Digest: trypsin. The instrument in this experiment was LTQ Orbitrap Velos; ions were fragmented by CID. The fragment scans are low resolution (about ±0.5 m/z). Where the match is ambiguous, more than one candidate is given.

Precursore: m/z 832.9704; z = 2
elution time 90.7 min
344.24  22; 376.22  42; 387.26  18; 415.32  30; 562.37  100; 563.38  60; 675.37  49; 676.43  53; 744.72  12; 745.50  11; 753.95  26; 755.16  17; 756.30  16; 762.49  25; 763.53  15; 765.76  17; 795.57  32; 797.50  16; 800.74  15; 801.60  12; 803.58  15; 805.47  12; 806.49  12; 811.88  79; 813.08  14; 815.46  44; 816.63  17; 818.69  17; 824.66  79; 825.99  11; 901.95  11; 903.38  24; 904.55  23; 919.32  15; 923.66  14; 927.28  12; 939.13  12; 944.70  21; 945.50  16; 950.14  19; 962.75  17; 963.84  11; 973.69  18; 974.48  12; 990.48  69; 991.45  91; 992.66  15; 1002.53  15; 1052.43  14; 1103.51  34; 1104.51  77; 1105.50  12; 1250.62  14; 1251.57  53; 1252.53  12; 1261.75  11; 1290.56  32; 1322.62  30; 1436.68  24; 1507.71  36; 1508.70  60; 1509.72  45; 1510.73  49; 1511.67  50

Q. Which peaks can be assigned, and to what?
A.
  344.24 b(1)
  376.22 y(1)
  387.26 a(2)
  415.32 b(2)
  562.37 y(2) or b(3)
  675.37 y(3) or b(4)
  762.49 b(5)
  763.53 b(5) isotope
  903.38 y(4)
  990.48 y(5)
  1103.51 y(6) or b(7)
  1250.62 y(7)

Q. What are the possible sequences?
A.
* (tmt)-NAFISC(nem)IWK(tmt) | 0.99

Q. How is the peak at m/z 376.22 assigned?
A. The peak at m/z 376.22 comes from y(1), that is, the last residue (K), charge 1+.